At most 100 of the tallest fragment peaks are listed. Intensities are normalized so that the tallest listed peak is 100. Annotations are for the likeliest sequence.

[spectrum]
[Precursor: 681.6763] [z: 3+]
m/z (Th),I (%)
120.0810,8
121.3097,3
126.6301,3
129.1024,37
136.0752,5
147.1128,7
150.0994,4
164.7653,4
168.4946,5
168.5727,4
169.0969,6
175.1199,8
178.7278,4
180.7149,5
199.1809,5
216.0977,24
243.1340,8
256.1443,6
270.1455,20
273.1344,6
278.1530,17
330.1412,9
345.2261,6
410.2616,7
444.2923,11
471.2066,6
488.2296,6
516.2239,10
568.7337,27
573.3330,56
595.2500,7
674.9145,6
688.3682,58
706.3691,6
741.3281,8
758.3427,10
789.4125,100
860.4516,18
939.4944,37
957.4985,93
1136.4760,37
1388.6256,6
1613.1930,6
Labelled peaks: 169.0969 -> internal-PA; 175.1199 -> y1; 216.0977 -> b2; 243.1340 -> internal-IE; 270.1455 -> internal-PAT; 330.1412 -> b3; 345.2261 -> y3; 444.2923 -> y4; 488.2296 -> a4; 516.2239 -> b4; 573.3330 -> y5; 688.3682 -> y6; 741.3281 -> b6-NH3; 758.3427 -> b6; 789.4125 -> y7; 860.4516 -> y8; 939.4944 -> y9-H2O; 957.4985 -> y9
Candidate peptides:
#1 TNNWIELTNPATN[Deamidated]EVIGR | 0.99
Modifications: deamidation on N13 | Elemental formula: C88H139N25O31 | Precursor mass error: +0.1 ppm | Intensity explained: 68%

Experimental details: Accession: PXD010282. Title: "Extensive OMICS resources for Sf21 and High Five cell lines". Species listed for the study: Spodoptera frugiperda and Trichoplusia ni. Sample details: strain: High Five; material: cells; extract: tryptic peptides, high pH reversed-phase prefractionated; method: MaxQuant Andromeda peak list, HCD FTMS. Enzyme used for proteolysis: trypsin. The software merged each recognised isotope cluster into one peak at charge 1.